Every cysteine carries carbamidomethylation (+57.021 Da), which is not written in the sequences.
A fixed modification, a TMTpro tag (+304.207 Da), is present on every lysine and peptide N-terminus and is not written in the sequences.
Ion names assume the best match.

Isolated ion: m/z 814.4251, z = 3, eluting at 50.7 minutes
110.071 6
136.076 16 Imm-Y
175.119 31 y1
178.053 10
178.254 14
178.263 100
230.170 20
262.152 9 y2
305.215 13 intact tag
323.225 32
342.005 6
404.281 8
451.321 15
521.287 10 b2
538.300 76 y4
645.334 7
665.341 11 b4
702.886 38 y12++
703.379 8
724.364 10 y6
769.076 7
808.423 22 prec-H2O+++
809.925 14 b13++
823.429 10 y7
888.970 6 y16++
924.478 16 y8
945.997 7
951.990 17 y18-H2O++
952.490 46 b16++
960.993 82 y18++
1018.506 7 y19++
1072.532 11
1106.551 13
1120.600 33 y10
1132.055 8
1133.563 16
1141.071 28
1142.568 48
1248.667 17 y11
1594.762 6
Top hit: TDGSISGDRQPVTVADYISR
Confidence: very high
Formula: C97[13C]7H170N28[15N]2O37
Calculated mass: 2440.2519 Da
Backbone bonds with an ion: 12 of 19
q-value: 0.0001
Protein: RNA-binding protein FXR2 (Fxr2, Q9WVR4)
Position in protein: 599-618
Organism: Mus musculus
Stretches of unproven order: G3-S4, I5-D8, P11-V12, A15-D16, Y17-I18

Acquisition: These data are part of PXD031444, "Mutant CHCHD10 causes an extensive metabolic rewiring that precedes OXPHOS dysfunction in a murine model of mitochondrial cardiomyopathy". The sample comes from Mus musculus. Experimental condition: material: heart. Proteins were proteolysed with trypsin. The fragmentation method was HCD, and the measurements were made on Orbitrap Fusion Lumos.